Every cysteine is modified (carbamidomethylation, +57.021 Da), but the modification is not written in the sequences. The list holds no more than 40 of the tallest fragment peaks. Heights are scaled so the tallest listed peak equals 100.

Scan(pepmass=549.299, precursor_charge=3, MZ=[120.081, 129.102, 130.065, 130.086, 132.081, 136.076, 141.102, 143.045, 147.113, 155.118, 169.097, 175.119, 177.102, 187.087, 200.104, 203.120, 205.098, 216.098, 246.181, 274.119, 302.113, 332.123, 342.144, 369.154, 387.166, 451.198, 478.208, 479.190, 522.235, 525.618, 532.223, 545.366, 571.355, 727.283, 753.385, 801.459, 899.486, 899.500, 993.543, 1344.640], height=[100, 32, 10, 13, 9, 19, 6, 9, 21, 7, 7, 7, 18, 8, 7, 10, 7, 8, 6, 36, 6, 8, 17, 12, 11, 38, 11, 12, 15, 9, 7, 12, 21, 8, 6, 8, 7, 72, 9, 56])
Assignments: 147.113 -> y1; 246.181 -> y2; 545.366 -> y5; 525.618 -> y14+++; 169.097 -> b2; 129.102 -> y1-H2O; 130.086 -> y1-NH3; 141.102 -> a2; 120.081 -> immonium F
Suggested sequence: APEKSPENTFVTVVK, highly likely
PTMs: none
Molecular formula: C74H120N18O24
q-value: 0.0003
Order not shown by the fragments: E3-F10, V11-V13

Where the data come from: The sample was obtained from Nematostella vectensis. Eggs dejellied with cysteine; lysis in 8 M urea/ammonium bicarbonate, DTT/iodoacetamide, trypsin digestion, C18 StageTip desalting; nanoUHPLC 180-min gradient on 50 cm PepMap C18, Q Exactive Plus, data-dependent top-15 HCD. The peptides come from proteins digested with trypsin. Fragment m/z values are singly charged equivalents where a charge could be assigned, and as recorded otherwise.